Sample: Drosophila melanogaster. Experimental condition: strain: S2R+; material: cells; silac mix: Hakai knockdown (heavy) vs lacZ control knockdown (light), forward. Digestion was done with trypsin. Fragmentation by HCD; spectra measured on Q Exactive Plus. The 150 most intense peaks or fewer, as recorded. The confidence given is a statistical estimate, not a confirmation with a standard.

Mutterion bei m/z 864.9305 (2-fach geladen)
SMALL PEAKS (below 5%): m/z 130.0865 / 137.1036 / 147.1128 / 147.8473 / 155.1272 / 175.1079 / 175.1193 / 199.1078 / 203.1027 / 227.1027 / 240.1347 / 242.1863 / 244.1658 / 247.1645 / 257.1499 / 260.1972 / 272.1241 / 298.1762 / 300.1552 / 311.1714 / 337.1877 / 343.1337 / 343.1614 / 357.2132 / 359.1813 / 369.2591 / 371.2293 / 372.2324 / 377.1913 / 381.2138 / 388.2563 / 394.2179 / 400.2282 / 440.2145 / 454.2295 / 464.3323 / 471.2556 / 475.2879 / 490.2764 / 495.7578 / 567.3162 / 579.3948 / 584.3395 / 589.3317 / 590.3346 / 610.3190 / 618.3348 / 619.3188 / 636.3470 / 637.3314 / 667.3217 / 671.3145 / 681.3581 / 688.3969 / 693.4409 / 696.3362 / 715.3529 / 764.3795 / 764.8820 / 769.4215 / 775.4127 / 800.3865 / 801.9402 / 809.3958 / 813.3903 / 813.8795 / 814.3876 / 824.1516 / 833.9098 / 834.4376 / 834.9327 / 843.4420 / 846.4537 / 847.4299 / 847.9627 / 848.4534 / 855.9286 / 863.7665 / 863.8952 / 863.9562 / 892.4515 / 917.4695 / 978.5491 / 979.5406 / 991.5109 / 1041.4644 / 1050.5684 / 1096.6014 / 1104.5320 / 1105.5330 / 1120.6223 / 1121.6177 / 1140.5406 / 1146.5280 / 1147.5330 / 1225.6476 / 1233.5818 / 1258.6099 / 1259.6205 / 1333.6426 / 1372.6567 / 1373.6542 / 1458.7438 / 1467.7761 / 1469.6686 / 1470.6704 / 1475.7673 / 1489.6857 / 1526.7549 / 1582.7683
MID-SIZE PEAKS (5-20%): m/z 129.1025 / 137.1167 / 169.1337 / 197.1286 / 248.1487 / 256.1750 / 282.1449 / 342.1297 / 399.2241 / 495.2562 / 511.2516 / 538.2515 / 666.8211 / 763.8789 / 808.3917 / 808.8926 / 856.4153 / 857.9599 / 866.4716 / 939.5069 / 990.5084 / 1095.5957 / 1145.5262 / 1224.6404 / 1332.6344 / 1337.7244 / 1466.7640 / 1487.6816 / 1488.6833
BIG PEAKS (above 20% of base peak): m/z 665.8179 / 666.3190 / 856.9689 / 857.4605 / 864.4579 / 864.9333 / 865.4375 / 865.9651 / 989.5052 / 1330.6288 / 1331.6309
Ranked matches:
1) IKDNLC(+125.05)NDVNSQIK, 90%
Modified residues: N-ethylmaleimide on C6 | Calculated mass: 1727.8512 Da | Error: -2.8 ppm | Matched intensity: 29% | Bonds covered: 12 of 13 | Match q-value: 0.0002 | Protein's organism: Drosophila melanogaster | Neutral mass: 1727.846 Da
Identified fragments: 129.1025 (y1-H2O); 130.0865 (y1-NH3); 147.1128 (y1); 242.1863 (b2); 260.1972 (y2); 357.2132 (b3); 371.2293 (y3-NH3); 372.2324 (y3-NH3 isotope); 388.2563 (y3); 454.2295 (b4-NH3); 471.2556 (b4); 475.2879 (y4); 567.3162 (b5-NH3); 584.3395 (b5); 589.3317 (y5); 590.3346 (y5 isotope); 671.3145 (b11 2+); 688.3969 (y6); 808.3917 (y13 2+); 808.8926 (y13 2+ isotope); 809.3958 (y13 2+ 2nd isotope); 855.9286 (prec-H2O 2+); 856.4153 (prec-NH3 2+); 864.9333 (prec 2+); 865.4375 (prec 2+ isotope); 917.4695 (y8); 1041.4644 (b8); 1140.5406 (b9); 1145.5262 (y9); 1146.5280 (y9 isotope); 1147.5330 (y9 2nd isotope); 1258.6099 (y10); 1259.6205 (y10 isotope); 1372.6567 (y11); 1373.6542 (y11 isotope); 1469.6686 (b12); 1470.6704 (b12 isotope); 1487.6816 (y12); 1488.6833 (y12 isotope); 1489.6857 (y12 2nd isotope); 1582.7683 (b13)